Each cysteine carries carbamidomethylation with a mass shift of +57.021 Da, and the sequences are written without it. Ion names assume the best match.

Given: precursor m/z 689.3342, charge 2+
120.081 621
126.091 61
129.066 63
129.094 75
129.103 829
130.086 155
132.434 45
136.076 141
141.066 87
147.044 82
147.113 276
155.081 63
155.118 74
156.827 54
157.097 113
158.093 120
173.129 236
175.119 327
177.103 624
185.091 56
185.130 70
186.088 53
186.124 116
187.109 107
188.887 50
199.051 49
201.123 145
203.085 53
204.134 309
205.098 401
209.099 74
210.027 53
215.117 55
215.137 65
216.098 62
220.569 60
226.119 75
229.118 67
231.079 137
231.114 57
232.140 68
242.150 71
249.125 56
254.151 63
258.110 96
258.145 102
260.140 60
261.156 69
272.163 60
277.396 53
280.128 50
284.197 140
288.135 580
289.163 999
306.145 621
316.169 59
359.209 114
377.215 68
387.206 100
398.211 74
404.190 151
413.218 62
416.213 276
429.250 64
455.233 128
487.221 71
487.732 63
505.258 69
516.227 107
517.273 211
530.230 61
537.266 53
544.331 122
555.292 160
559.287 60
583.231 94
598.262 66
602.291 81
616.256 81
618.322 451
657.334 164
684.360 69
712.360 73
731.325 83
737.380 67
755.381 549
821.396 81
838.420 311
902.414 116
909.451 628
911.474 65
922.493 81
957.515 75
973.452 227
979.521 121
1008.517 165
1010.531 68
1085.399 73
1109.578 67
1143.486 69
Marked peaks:
| m/z | ion |
|---|---|
| 175.12 | y1 +R |
| 232.14 | y2 +G |
| 289.16 | y3 +G |
| 404.19 | y4 +D |
| 517.27 | y5 +L |
| 618.32 | y6 +T |
| 755.38 | y7 +H |
| 902.41 | y8 +M[Oxidation] |
| 973.45 | y9 +A |
| 205.10 | b2 +GF |
| 306.15 | b3 +T |
| 158.09 | y1-NH3 |
| 215.12 | y2-NH3 |
| 838.42 | y8-CH4SO |
| 909.45 | y9-CH4SO |
| 1008.52 | y10-CH4SO |
| 1109.58 | y11-CH4SO |
| 288.14 | b3-H2O |
| 387.21 | b4-H2O |
| 559.29 | b6-CH4SO |
| 177.10 | a2 |
| 657.33 | prec-CH4SO^2 |
| 173.13 | internal TV-CO |
| 201.12 | internal TV |
| 215.14 | internal TL |
| 229.12 | internal LD |
| 231.11 | internal FT-H2O |
| 249.13 | internal FT |
| 254.15 | internal TVA-H2O |
| 272.16 | internal TVA |
| 120.08 | imm. F |
Putative IDs:
- GFTVAM[Oxidation]HTLDGGR (prob. 99%)
PTMs: oxidation on M6
Monoisotopic mass: 1376.6507 Da
Bond coverage: 11 of 12
Precursor neutral mass: 1376.654 Da

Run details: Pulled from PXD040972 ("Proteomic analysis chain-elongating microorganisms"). Sample conditions: organism: Clostridium kluyveri-dominated enrichment culture; material: cell pellet; medium: mineral medium. The proteins had been digested by trypsin. Fragmentation by HCD; spectra measured on Q Exactive.